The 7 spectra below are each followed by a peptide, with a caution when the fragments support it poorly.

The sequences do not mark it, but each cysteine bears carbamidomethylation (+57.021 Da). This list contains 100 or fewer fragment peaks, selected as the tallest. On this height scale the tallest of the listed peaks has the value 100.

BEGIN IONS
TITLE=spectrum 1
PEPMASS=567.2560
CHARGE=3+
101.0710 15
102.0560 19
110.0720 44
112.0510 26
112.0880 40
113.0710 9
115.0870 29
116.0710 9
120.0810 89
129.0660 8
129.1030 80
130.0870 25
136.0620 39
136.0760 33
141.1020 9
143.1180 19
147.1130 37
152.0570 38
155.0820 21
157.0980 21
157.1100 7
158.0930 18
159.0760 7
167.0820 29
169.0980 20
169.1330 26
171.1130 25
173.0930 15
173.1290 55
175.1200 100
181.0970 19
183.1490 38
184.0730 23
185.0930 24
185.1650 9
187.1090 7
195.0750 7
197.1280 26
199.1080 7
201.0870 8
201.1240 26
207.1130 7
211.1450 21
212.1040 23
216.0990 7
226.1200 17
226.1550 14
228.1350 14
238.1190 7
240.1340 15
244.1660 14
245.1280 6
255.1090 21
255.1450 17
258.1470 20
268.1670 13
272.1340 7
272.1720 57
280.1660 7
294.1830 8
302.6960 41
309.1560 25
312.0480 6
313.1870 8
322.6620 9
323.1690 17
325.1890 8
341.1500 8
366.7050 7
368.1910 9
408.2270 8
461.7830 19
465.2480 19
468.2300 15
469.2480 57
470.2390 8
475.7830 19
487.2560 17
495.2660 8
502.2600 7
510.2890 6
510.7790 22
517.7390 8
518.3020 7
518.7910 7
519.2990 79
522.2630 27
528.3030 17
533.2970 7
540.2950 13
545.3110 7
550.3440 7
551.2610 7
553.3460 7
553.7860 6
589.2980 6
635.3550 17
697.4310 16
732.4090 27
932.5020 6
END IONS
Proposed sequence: ANSLCGTPS(+79.97)PLGGGGFK
Estimated probability: 0.40
Not ruled out: ANSLCGT(+79.97)PSPLGGGGFK [0.35]; ANS(+79.97)LCGTPSPLGGGGFK [0.15]
Matched peaks (best match): 120.0810 = immonium F | 129.1030 = y1-H2O | 130.0870 = y1-NH3 | 147.1130 = y1 | 158.0930 = a2 | 245.1280 = a3 | 255.1090 = b3-H2O | 294.1830 = y2 | 366.7050 = y8++ | 368.1910 = b4-H2O | 408.2270 = y4 | 465.2480 = y5 | 635.3550 = y7 | 732.4090 = y8

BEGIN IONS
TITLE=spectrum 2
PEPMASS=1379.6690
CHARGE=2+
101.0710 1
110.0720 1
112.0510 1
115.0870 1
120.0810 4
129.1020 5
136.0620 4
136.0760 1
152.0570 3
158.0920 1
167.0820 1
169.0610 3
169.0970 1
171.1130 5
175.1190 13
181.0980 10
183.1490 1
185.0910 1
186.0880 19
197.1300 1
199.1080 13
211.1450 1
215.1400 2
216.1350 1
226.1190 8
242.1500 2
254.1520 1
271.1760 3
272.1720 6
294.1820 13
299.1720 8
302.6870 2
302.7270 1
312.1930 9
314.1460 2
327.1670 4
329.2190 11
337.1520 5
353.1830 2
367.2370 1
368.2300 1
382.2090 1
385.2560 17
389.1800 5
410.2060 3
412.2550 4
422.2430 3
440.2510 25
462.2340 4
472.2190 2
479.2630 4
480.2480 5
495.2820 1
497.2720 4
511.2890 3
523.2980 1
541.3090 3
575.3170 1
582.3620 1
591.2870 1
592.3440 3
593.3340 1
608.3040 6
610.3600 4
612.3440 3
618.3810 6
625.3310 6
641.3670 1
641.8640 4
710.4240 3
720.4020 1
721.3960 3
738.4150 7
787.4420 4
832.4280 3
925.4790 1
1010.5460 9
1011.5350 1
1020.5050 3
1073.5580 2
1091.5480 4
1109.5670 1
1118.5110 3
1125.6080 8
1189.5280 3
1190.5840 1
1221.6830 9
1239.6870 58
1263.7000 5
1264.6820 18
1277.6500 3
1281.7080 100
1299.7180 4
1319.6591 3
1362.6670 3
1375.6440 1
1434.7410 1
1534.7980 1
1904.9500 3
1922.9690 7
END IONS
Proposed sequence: ANIPTLQPQYTGVSVASTGYASS(+79.97)PIR
Estimated probability: 0.75
Not ruled out: ANIPTLQPQYTGVSVASTGYAS(+79.97)SPIR [0.10]
Matched peaks (best match): 101.0710 = immonium Q | 136.0760 = immonium Y | 158.0920 = a2 | 169.0610 = b2-NH3 | 175.1190 = y1 | 186.0880 = b2 | 271.1760 = a3 | 294.1820 = int. IPT-H2O | 299.1720 = b3 | 312.1930 = int. IPT | 368.2300 = y3-NH3 | 385.2560 = y3 | 389.1800 = int. PQY | 440.2510 = int. PTLQ | 479.2630 = b5-H2O | 480.2480 = b5-NH3 | 497.2720 = b5 | 541.3090 = y5-H3PO4 | 582.3620 = a6 | 592.3440 = b6-H2O | 593.3340 = b6-NH3 | 610.3600 = b6 | 612.3440 = y6-H3PO4 | 710.4240 = a7 | 720.4020 = b7-H2O | 721.3960 = b7-NH3 | 738.4150 = b7 | 832.4280 = y8-H3PO4 | 1020.5050 = y10-H3PO4 | 1091.5480 = y11-H3PO4 | 1109.5670 = b10-NH3 | 1189.5280 = y11 | 1277.6500 = y13-H3PO4 | 1534.7980 = y16-H3PO4 | 1922.9690 = y19-H3PO4

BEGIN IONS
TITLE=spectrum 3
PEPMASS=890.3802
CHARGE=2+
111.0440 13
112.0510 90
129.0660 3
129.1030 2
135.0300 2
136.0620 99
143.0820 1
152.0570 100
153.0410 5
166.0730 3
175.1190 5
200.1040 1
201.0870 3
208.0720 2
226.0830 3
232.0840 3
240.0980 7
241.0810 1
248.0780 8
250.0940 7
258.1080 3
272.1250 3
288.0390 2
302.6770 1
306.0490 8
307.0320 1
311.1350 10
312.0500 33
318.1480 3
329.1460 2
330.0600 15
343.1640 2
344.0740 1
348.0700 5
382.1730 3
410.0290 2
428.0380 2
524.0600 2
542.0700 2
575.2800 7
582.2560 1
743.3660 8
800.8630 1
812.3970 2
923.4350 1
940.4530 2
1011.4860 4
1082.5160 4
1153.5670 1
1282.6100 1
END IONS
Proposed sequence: EQAAEAAAQS(+79.97)PAPSTDR
Estimated probability: 0.90
Not ruled out: nothing close
Matched peaks: 175.1190 = y1 | 240.0980 = b2-H2O | 241.0810 = b2-NH3 | 258.1080 = b2 | 311.1350 = b3-H2O | 329.1460 = b3 | 382.1730 = b4-H2O | 575.2800 = y5 | 582.2560 = b6-H2O | 743.3660 = y7 | 812.3970 = y8-H3PO4 | 940.4530 = y9-H3PO4 | 1011.4860 = y10-H3PO4 | 1082.5160 = y11-H3PO4 | 1153.5670 = y12-H3PO4 | 1282.6100 = y13-H3PO4

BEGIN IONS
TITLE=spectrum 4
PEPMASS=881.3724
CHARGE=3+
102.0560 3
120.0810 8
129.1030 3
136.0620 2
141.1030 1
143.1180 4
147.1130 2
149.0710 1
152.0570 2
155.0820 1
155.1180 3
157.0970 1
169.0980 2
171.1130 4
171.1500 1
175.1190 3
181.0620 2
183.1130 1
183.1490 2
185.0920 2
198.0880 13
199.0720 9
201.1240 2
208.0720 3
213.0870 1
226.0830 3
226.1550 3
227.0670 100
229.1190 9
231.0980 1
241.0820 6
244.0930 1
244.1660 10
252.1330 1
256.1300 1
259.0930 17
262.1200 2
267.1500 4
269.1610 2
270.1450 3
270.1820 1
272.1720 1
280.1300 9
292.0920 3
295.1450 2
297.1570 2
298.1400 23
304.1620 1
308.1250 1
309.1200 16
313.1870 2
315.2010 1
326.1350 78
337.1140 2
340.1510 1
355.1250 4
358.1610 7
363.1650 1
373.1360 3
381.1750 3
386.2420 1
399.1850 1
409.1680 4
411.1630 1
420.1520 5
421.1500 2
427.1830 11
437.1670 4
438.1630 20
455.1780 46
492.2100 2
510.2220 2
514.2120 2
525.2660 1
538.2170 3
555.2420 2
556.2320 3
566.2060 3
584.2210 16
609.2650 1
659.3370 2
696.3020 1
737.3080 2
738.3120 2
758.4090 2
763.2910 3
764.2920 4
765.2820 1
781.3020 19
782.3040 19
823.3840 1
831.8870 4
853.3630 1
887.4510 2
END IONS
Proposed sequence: (+42.01)-M(+15.99)SDVEENTVPAS(+79.97)EEVEVSADAAPK
Estimated probability: 0.65
Not ruled out: (+42.01)-M(+15.99)SDVEENT(+79.97)VPASEEVEVSADAAPK [0.20]
Matched peaks (best match): 102.0560 = immonium E | 129.1030 = y1-H2O | 147.1130 = y1 | 213.0870 = b2-CH4SO | 226.1550 = y2-H2O | 244.1660 = y2 | 315.2010 = y3 | 386.2420 = y4 | 427.1830 = b4-CH4SO | 659.3370 = y7 | 758.4090 = y8 | 887.4510 = y9

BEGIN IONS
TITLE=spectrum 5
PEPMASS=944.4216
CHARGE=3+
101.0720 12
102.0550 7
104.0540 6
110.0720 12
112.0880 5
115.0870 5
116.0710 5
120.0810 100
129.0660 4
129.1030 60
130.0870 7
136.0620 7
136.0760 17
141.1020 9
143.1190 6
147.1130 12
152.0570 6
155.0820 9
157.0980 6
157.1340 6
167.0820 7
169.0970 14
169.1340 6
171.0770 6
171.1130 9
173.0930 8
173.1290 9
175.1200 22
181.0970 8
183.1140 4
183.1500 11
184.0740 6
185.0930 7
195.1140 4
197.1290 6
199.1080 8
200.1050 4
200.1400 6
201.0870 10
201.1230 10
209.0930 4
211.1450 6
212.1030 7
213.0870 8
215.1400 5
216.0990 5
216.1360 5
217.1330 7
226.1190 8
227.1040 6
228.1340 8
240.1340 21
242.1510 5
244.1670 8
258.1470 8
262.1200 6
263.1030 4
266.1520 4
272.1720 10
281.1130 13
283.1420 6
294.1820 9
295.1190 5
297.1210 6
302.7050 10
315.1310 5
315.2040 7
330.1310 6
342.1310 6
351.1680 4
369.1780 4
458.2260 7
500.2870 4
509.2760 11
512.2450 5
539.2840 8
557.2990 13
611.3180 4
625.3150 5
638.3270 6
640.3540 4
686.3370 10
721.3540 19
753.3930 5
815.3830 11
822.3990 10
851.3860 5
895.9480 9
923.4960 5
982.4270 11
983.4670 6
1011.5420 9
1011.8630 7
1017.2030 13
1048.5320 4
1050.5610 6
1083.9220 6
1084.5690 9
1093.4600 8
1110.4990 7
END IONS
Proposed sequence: KSS(+79.97)SGTVKFDETFNIQCTPDSQFK
Estimated probability: 0.25
Not ruled out: KSSSGTVKFDET(+79.97)FNIQCTPDSQFK [0.25]; KSSS(+79.97)GTVKFDETFNIQCTPDSQFK [0.20]; KSSSGT(+79.97)VKFDETFNIQCTPDSQFK [0.15]
Matched peaks (best match): 101.0720 = immonium Q | 102.0550 = immonium E | 120.0810 = immonium F | 129.1030 = y1-H2O | 130.0870 = y1-NH3 | 147.1130 = y1 | 199.1080 = b2-NH3 | 216.1360 = b2 | 240.1340 = int. GTV-H2O | 258.1470 = int. GTV | 294.1820 = y2 | 509.2760 = y4 | 625.3150 = b12-H3PO4++ | 721.3540 = y6 | 822.3990 = y7 | 982.4270 = y8 | 1093.4600 = y9-NH3 | 1110.4990 = y9

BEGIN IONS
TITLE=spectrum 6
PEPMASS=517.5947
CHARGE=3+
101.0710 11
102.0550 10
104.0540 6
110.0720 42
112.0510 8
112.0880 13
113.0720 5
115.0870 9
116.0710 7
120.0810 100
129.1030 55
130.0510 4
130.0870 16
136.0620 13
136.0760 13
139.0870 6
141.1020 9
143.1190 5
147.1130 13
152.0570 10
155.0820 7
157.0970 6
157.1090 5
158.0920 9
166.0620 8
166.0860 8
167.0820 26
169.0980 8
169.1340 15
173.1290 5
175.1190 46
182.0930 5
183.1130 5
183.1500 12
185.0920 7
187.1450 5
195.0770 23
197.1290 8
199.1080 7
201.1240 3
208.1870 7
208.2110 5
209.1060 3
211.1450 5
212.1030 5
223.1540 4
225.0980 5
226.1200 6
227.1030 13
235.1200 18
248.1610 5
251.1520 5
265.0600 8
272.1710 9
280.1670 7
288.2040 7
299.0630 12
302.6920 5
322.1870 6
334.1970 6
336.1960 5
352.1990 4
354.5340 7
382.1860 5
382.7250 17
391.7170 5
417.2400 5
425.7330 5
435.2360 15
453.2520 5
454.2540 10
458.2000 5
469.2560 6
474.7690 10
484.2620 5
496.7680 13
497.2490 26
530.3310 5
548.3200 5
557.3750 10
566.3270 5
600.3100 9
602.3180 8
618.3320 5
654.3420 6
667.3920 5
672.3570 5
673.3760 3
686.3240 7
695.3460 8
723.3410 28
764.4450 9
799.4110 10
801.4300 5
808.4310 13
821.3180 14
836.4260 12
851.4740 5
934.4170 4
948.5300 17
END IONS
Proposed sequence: GAPS(+79.97)PLPSPHLLER
Estimated probability: 0.99
Not ruled out: nothing close
Matched peaks: 101.0710 = a2 | 102.0550 = immonium E | 110.0720 = immonium H | 112.0880 = immonium R-NH3 | 157.1090 = y1-H2O | 158.0920 = y1-NH3 | 175.1190 = y1 | 226.1200 = b3 | 334.1970 = y5++ | 382.7250 = y6++ | 417.2400 = y3 | 474.7690 = y8++ | 530.3310 = y4 | 667.3920 = y5 | 764.4450 = y6 | 851.4740 = y7 | 948.5300 = y8

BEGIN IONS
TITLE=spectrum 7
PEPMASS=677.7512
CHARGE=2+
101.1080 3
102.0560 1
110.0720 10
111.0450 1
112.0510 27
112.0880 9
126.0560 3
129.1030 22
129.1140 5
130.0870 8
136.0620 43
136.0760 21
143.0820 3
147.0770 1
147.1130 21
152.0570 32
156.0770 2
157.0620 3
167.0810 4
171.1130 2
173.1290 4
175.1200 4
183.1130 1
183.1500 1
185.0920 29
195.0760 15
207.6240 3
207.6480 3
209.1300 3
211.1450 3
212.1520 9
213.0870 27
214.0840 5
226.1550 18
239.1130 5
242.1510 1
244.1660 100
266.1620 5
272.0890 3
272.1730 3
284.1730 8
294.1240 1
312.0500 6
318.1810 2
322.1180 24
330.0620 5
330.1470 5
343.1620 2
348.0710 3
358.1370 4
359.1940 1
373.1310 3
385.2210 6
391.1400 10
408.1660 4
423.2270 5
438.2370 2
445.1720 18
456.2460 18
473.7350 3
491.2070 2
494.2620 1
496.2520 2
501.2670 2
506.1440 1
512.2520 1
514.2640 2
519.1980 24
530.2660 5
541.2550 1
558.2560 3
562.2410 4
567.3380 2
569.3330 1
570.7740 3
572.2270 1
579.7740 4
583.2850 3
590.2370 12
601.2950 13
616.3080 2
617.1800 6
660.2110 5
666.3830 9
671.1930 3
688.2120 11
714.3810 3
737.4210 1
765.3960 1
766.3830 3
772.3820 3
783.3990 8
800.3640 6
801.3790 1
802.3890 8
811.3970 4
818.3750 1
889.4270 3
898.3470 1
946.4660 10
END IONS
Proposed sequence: (+42.01)-ST(+79.97)YS(+79.97)LSETHK
Estimated probability: 0.50
Not ruled out: (+42.01)-S(+79.97)TYS(+79.97)LSETHK [0.45]
Matched peaks (best match): 101.1080 = immonium K | 102.0560 = a1 | 110.0720 = immonium H | 129.1030 = y1-H2O | 130.0870 = y1-NH3 | 136.0760 = immonium Y | 147.1130 = y1 | 213.0870 = b2-H3PO4 | 266.1620 = y2-H2O | 284.1730 = y2 | 385.2210 = y3 | 473.7350 = y8-H3PO4++ | 496.2520 = y4-H2O | 514.2640 = y4 | 583.2850 = y5-H2O | 601.2950 = y5 | 714.3810 = y6 | 783.3990 = y7-H3PO4 | 946.4660 = y8-H3PO4

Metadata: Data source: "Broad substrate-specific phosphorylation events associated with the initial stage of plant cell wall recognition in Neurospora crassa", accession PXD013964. The sample derives from Neurospora crassa. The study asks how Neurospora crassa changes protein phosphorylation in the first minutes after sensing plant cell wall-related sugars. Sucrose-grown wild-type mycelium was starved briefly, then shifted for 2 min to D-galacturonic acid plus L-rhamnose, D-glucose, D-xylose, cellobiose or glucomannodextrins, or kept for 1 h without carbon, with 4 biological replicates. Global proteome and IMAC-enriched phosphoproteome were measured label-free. Mycelia lysed, reduced, alkylated, trypsin digested, C18 desalted; 200 µg peptides enriched for phosphopeptides by Fe3+-NTA IMAC; label-free LC-MS/MS on Q Exactive (HF) for global and phospho-proteome. Digestion enzyme: trypsin.